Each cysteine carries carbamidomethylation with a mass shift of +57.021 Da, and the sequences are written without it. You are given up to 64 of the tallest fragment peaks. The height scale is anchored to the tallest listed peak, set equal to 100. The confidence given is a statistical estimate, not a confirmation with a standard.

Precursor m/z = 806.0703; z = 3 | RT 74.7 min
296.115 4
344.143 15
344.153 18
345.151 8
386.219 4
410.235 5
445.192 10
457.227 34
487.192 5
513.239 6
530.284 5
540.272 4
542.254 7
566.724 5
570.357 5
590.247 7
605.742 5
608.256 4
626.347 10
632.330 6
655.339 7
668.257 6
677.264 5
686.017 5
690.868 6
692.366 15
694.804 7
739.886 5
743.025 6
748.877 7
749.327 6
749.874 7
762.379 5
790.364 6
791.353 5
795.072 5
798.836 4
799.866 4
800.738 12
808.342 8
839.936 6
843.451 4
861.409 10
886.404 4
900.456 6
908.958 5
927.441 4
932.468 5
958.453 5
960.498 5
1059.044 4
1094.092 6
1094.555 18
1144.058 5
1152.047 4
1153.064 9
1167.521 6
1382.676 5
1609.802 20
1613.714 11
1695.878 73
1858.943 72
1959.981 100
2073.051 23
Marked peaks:
* 626.347 = y11++
* 690.868 = y12++
* 1695.878 = y15
* 1858.943 = y16
* 1959.981 = y17
* 2073.051 = y18
* 1094.555 = y19++
* 1152.047 = y20++
* 344.143 = b3
* 457.227 = b4
* 839.936 = y15-NH3++
* 540.272 = b5-H2O
* 790.364 = b7-H2O
* 445.192 = int DDLT
Ranking: {"IDDLTYSIDEAGTTIVNTYRR": "90%"}
PTMs: none
Chemical formula: C104H166N28O38
Error: -1.1 ppm
Share of listed intensity explained: 54%

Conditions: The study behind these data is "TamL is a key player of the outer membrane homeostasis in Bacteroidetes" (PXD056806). The analysed material came from Flavobacterium johnsoniae. The sample: medium: CYE medium. The peptides result from digestion with trypsin. What were the spectra measured on? timsTOF Pro.